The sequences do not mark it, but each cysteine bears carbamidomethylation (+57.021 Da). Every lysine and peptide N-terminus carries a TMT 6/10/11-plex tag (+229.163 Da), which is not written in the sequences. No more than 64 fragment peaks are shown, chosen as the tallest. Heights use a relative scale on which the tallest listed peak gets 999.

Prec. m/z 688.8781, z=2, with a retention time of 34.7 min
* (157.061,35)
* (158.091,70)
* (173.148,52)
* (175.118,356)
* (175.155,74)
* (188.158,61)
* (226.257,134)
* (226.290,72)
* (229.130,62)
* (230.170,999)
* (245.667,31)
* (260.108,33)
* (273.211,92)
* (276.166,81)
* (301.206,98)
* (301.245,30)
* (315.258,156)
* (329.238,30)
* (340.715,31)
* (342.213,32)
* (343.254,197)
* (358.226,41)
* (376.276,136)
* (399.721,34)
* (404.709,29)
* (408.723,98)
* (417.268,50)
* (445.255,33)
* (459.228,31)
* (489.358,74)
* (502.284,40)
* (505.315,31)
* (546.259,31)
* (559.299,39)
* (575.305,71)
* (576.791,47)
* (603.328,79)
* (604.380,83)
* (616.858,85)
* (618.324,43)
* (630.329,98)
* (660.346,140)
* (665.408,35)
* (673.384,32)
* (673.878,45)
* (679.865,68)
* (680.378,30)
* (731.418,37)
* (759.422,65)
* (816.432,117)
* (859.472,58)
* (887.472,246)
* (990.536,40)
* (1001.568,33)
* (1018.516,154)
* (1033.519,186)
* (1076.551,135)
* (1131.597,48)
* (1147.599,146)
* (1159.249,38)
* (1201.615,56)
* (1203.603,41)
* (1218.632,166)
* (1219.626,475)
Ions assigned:
175.118	y1
1076.551	y12
301.206	b1
358.226	b2
445.255	b3
502.284	b4
603.328	b5
660.346	b6
759.422	b7
816.432	b8
887.472	b9
1018.516	b10
1131.597	b11
158.091	y1-NH3
229.130	y2-NH3
342.213	y3-NH3
273.211	a1
417.268	a3
731.418	a7
679.865	p-H2O²⁺
680.378	p-NH3²⁺
230.170	whole tag
Best candidate: AGSGTGVGAMLAR
Estimated probability: 0.99
Modifications: only the fixed ones
Precursor mass error: -2.1 ppm
Explained intensity: 48%
Source protein: CXXC-type zinc finger protein 1 (CXXC1, Q9P0U4)
Location: 122-134
Order taken from the database: none

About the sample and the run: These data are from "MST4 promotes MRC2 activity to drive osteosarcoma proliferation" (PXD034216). Organism(s): Homo sapiens. Enzyme: trypsin. Spectra from Orbitrap Fusion, fragmentation method HCD.